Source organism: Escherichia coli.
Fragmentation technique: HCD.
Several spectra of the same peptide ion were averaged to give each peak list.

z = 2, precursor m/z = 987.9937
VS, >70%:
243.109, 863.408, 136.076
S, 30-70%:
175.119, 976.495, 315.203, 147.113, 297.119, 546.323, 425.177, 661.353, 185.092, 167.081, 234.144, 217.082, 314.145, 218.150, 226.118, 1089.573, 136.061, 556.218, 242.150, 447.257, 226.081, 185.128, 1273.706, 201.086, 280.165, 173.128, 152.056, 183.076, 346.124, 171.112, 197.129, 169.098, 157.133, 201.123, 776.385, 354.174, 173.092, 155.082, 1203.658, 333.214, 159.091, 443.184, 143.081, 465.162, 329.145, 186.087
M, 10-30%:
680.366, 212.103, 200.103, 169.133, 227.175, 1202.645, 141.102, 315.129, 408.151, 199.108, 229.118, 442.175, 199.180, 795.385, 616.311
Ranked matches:
1) EANQMQALLLSN[Deamidated]DVNVSK (0.99)
Elemental formula: C82H139N23O31S; Order not fixed by the main ion series: E1-A2, M5-Q6
Peak assignments:
  147.113 y1
  173.092 a2
  183.076 b2-H2O
  201.086 b2
  234.144 y2
  297.119 b3-H2O
  314.145 int. ANQ
  315.129 b3
  315.203 y3-H2O
  329.145 int. DVN
  333.214 y3
  425.177 b4-H2O
  443.184 b4
  447.257 y4
  546.323 y5
  556.218 b5-H2O
  661.353 y6
  776.385 y7
  863.408 y8
  976.495 y9
  1089.573 y10
  1202.645 y11
  1203.658 y11 isotope
  1273.706 y12